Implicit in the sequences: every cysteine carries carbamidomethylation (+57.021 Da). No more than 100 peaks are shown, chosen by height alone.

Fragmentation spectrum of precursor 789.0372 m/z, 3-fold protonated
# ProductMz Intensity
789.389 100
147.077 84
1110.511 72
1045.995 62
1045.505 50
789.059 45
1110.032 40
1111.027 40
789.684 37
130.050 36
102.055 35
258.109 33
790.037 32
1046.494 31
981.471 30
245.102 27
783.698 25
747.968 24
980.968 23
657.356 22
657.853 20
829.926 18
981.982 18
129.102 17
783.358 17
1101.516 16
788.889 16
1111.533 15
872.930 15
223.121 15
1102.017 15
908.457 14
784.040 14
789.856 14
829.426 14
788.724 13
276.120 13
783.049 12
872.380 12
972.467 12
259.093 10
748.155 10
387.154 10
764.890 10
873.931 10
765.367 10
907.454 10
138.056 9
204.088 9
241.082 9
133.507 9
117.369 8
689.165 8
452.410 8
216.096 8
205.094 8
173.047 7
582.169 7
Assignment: KKLEKEEEEGISQESSEEEQ [90%]
Monoisotopic mass: 2364.0816 Da
Matched intensity: 50%
Measured neutral mass: 2364.090 Da
Assignments: Imm-E (102.055), b2 2+ (129.102), y1-NH3 (130.050), y1 (147.077), SQ internal (216.096), y2-H2O (258.109), y2-NH3 (259.093), y2 (276.120), y3-H2O (387.154), b11 2+ (657.356), b11 2+ isotope (657.853), b13 2+ (764.890), precursor-NH3 3+ (783.358), precursor-NH3 3+ isotope (783.698), b14 2+ (829.426), b14 2+ isotope (829.926), b15 2+ (872.930), b16-H2O 2+ (907.454), b17-NH3 2+ (972.467), b17 2+ (980.968), b17 2+ isotope (981.471), b18 2+ (1045.505), b19-NH3 2+ (1101.516), b19-NH3 2+ isotope (1102.017), b19 2+ (1110.032), y19-NH3 2+ (1110.511)

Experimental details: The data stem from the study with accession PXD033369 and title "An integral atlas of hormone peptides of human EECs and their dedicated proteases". The sample under study is from Homo sapiens. Experimental condition: genotype: CPE knockout. A protease was not used on the sample before the peptides were measured. Data acquired on Orbitrap Exploris 480.